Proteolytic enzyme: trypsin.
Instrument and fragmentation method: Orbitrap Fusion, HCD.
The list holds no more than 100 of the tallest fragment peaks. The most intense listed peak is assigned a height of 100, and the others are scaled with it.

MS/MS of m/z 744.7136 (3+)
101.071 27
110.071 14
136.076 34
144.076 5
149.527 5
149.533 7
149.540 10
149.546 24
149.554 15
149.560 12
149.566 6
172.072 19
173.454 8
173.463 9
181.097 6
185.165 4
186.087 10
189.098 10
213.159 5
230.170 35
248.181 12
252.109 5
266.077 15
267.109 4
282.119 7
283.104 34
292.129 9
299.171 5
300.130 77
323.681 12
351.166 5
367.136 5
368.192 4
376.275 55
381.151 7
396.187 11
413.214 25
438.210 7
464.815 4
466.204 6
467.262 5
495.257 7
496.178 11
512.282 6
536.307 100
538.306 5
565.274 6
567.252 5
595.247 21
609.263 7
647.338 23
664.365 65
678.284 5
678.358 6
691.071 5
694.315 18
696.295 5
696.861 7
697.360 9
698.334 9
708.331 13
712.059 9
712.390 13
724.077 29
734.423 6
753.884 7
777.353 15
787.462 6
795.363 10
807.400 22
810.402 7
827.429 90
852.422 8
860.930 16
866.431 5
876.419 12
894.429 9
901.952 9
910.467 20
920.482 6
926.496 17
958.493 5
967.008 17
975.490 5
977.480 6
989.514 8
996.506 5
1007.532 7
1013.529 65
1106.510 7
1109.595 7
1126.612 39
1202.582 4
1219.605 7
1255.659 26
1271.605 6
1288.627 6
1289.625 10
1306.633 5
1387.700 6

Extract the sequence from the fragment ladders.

Taking the precursor at m/z 744.7136 with its charge of 3+, we get a neutral mass of 2231.119 Da.

y ladder from the C-terminus, baseline water + proton = 19.018:
y1 376.275: +357.257 = K(+229.16)
y2 536.307: +160.032 = C(+57.02)
y3 664.365: +128.058 = Q
y4 827.429: +163.064 = Y
y5 926.496: +99.067 = V
y6 1013.529: +87.033 = S
y7 1126.612: +113.083 = L/I
y8 1255.659: +129.047 = E
Last y ion to MH+: 976.47 = an unassigned stretch

b-ion ladder, read starting at the N-terminus, from a single proton (1.007):
b2 172.072: +171.065 = a gap consistent with G + N
b3 300.130: +128.058 = Q
b4 413.214: +113.084 = L/I
b5 512.282: +99.068 = V
b? 977.480: +465.198 = an unassigned stretch
b? 1219.605: +242.125 = a gap consistent with E + L/I
b? 1306.633: +87.028 = S

Result: <171.065>QLV<465.198>ELSVYQC[Carbamidomethyl]K[TMT6plex], incomplete where a mass is shown. Mass does not tell L from I, so L stands for either.

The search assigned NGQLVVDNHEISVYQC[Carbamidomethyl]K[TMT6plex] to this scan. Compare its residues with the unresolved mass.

Gap 171.065 -> NG (171.064)
Gap 465.198 -> VDNH (465.197)
Calculated mass 2231.121 Da; observed 2231.119 Da.

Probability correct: 0.99
Matched peaks:
| m/z | ion |
|---|---|
| 376.275 | y1 |
| 536.307 | y2 |
| 664.365 | y3 |
| 827.429 | y4 |
| 926.496 | y5 |
| 1013.529 | y6 |
| 1126.612 | y7 |
| 1255.659 | y8 |
| 696.861 | y9^2 |
| 753.884 | y10^2 |
| 860.930 | y12^2 |
| 910.467 | y13^2 |
| 967.008 | y14^2 |
| 172.072 | b2 |
| 300.130 | b3 |
| 413.214 | b4 |
| 512.282 | b5 |
| 977.480 | b9 |
| 1219.605 | b11 |
| 1306.633 | b12 |
| 647.338 | y3-17 |
| 810.402 | y4-17 |
| 996.506 | y6-17 |
| 1109.595 | y7-17 |
| 852.422 | y12-17^2 |
| 901.952 | y13-17^2 |
| 958.493 | y14-17^2 |
| 282.119 | b3-18 |
| 283.104 | b3-17 |
| 396.187 | b4-17 |
| 495.257 | b5-17 |
| 1202.582 | b11-17 |
| 1288.627 | b12-18 |
| 1387.700 | b13-18 |
| 144.076 | a2 |
| 185.165 | LV-28 internal |
| 186.087 | GQ internal |
| 213.159 | LV internal |
| 252.109 | NH internal |
| 267.109 | HE internal |
| 292.129 | YQ internal |
| 299.171 | GQL internal |
| 367.136 | DNH internal |
| 381.151 | NHE internal |
| 466.204 | VDNH internal |
| 496.178 | DNHE internal |
| 101.071 | imm Q |
| 110.071 | imm H |
| 136.076 | imm Y |
| 230.170 | cleaved tag |
| 697.360 | y9^2 iso1 |